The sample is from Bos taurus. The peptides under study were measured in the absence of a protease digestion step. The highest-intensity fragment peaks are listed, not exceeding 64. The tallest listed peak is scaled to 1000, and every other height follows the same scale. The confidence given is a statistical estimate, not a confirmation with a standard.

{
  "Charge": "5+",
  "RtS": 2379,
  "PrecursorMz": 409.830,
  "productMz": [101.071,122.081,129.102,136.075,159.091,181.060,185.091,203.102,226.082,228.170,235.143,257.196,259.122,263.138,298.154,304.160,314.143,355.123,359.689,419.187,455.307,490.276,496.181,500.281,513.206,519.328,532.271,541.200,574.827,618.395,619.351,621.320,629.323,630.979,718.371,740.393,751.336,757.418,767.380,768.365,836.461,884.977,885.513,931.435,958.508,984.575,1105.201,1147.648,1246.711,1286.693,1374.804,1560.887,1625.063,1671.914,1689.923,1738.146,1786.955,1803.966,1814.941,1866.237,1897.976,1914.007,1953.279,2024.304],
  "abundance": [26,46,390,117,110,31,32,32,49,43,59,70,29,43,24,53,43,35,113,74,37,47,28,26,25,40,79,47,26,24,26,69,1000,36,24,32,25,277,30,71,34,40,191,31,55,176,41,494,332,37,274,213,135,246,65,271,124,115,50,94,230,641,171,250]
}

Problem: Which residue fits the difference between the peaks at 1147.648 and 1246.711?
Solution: A difference of 99.063 is observed; it matches valine (V), residue mass 99.068.

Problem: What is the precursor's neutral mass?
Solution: Applying (m/z − 1.00728) × 5 yields 2044.114 Da.

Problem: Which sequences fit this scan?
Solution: IQNEWKVYVKKPLDRE - 99%

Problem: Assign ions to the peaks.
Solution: 101.07 is immonium Q; 136.08 is immonium Y; 159.09 is immonium W; 228.17 is internal KV; 235.14 is internal VY-CO; 257.20 is internal KK; 263.14 is internal VY; 304.16 is y2; 419.19 is y3; 519.33 is internal YVKK; 532.27 is y4; 629.32 is y5; 740.39 is y6-NH3; 757.42 is y6; 836.46 is y13-H2O^2+; 885.51 is y7; 984.58 is y8; 1147.65 is y9; 1246.71 is y10; 1374.80 is y11; 1560.89 is y12; 1671.91 is y13-H2O; 1689.92 is y13; 1786.96 is y14-NH3; 1803.97 is y14; 1914.01 is y15-H2O

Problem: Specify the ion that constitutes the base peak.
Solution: The ion y5 accounts for m/z 629.323: the last 5 residues (PLDRE), charge 1+.

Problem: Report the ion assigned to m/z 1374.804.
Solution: Peak at m/z 1374.804, assigned y11: the last 11 residues (KVYVKKPLDRE), charge 1+.

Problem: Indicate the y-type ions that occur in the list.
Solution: y2, y3, y4, y5, y6, y7, y8, y9, y10, y11, y12, y13 and y14.